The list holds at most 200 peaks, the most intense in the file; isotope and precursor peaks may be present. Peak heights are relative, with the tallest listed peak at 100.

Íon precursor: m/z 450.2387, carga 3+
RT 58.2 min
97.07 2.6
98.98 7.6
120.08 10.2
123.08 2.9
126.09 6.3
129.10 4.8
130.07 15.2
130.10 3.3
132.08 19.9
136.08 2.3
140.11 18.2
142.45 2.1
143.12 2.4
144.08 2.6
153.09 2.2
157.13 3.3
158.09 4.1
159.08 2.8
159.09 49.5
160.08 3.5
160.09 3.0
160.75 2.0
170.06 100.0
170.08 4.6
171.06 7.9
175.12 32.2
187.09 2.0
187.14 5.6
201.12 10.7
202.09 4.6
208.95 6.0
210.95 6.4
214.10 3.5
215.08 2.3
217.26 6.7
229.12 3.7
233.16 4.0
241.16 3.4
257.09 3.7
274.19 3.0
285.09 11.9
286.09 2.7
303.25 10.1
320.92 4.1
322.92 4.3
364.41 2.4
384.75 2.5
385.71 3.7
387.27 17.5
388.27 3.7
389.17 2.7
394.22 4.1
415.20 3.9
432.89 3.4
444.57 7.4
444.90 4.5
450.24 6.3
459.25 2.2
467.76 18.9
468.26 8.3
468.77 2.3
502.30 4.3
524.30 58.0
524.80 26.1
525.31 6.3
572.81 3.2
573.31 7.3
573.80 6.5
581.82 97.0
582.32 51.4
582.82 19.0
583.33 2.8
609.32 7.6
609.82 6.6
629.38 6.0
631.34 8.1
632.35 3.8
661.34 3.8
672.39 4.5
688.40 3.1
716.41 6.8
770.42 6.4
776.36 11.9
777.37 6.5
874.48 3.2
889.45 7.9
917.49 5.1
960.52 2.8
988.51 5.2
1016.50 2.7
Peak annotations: 175.12 -> y1; 274.19 -> y2; 387.27 -> y3; 502.30 -> y4; 631.34 -> y5; 394.22 -> y6^2; 467.76 -> y7^2; 524.30 -> y8^2; 581.82 -> y9^2; 415.20 -> b3; 158.09 -> y1-NH3; 770.42 -> y6-NH3; 385.71 -> y6-NH3^2; 917.49 -> y7-NH3; 459.25 -> y7-NH3^2; 572.81 -> y9-H2O^2; 573.31 -> y9-NH3^2; 444.57 -> precursor-NH3^3; 450.24 -> precursor^3; 201.12 -> int(DL-CO); 229.12 -> int(DL); 120.08 -> immonium F; 159.09 -> immonium W; 160.09 -> immonium W 13C; 388.27 -> y3 13C; 444.90 -> precursor-NH3^3 13C; 468.26 -> y7^2 13C; 468.77 -> y7^2 13C2; 524.80 -> y8^2 13C; 525.31 -> y8^2 13C2; 582.32 -> y9^2 13C; 582.82 -> y9^2 13C2; 632.35 -> y5 13C
Rank 1: WDLFREDLVR (confidence 99%)
Mass error: +0.5 ppm
Intensity explained: 56%
Backbone bonds with an ion: 9 of 9
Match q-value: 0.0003
Measured neutral mass: 1347.694 Da

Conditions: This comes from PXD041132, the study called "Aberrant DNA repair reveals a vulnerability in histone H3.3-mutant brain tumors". The origin of the sample is Homo sapiens. Protease used: trypsin. Setup: Q Exactive HF, HCD.